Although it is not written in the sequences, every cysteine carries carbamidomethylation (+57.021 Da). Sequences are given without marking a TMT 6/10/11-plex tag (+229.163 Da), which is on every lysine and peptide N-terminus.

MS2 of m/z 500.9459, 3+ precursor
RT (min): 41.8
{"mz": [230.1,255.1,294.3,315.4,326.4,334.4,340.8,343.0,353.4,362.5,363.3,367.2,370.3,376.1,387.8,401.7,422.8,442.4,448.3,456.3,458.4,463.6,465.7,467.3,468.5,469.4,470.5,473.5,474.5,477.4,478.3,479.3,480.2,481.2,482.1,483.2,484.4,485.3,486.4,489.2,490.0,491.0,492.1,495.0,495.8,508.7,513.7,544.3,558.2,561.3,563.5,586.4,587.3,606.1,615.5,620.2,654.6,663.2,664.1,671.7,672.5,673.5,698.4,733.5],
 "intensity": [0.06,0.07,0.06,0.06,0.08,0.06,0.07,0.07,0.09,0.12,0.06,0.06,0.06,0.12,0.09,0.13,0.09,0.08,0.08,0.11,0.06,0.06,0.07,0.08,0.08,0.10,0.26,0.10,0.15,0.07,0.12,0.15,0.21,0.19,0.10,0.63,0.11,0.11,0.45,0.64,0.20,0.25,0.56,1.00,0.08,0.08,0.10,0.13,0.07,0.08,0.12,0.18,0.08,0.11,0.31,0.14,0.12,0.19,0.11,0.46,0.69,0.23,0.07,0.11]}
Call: RSGHTFTVNPR - almost certain
Modifications: only the fixed ones
Intensity explained: 24%
Cleavages seen: 5 of 10
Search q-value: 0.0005
Protein: Phostensin (PPP1R18, Q6NYC8)
Residues: 467-477
Observed mass: 1499.816 Da
What each peak is: y4+ at 485.3, y5+ at 586.4, y6+ at 733.5, y8++ at 486.4, b6++ at 458.4, b9++ at 615.5, y2-NH3+ at 255.1, y4-H2O+ at 467.3, b2-NH3+ at 456.3, precursor-H2O+++ at 495.0, y5+ isotope at 587.3

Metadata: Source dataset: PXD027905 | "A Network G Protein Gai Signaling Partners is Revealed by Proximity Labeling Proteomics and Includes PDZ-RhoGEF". Derived from Homo sapiens. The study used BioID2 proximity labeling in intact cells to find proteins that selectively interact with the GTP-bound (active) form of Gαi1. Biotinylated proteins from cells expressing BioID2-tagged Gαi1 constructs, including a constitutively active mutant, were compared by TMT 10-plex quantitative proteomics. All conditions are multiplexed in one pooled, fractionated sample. Enzyme: trypsin. Instrument: Orbitrap Fusion, CID. Fragment m/z values are accurate only to about 0.5.